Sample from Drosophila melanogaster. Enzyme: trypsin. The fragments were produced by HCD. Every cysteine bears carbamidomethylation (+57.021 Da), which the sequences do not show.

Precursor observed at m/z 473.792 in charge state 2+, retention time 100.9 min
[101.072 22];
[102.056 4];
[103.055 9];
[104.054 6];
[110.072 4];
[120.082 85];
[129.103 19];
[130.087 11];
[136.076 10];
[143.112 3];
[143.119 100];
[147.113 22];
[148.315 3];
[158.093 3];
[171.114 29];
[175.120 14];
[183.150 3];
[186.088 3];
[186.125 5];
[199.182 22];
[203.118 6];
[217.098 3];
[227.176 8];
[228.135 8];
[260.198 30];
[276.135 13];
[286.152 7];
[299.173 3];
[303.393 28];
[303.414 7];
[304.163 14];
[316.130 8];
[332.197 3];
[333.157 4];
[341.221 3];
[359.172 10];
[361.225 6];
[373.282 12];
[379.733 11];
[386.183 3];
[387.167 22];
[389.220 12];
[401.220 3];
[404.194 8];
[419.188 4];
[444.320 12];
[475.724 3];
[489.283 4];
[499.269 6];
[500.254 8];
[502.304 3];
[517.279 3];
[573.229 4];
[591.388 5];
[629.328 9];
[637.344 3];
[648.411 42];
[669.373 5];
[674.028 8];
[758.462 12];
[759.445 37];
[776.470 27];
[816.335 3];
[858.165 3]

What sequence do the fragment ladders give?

Precursor: m/z 473.792; charge: 2+; neutral mass: 945.569 Da.

The y ions, taken from the C-terminus, build up from water plus a proton (19.018):
y1 147.113: +128.095 = K
y2 260.198: +113.085 = L/I
y3 373.282: +113.084 = L/I
y4 444.320: +71.038 = A
y5 591.388: +147.068 = F
y6 648.411: +57.023 = G
y7 776.470: +128.059 = Q
From the last y ion to the whole peptide (MH+): 170.11 = a gap (could be A + V, or G + L/I, in either order)

b series from the N-terminal end, starting value H+ (1.007):
b2 171.114: +170.107 = a gap (could be A + V, or G + L/I, in either order)
b3 299.173: +128.059 = Q

That gives [gap 170.107]QGFALLK; these steps do not settle the rest. Each L may be isoleucine.

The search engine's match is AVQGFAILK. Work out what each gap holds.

AV accounts for the 170.107 gap (calc. 170.106).
The peptide's calculated mass is 945.565 Da.

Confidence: 99%
Ion assignments:
- 101.072: imm(Q)
- 120.082: imm(F)
- 129.103: y1-H2O
- 130.087: y1-NH3
- 143.119: a2
- 147.113: y1
- 158.093: internal QG-CO
- 171.114: b2
- 186.088: internal QG
- 199.182: internal IL-CO
- 227.176: internal IL
- 228.135: internal VQ
- 260.198: y2
- 276.135: internal GFA
- 299.173: b3
- 332.197: internal FAI
- 333.157: internal QGF
- 373.282: y3
- 389.220: internal GFAI
- 404.194: internal QGFA
- 444.320: y4
- 591.388: y5
- 648.411: y6
- 669.373: b7-H2O
- 759.445: y7-NH3
- 776.470: y7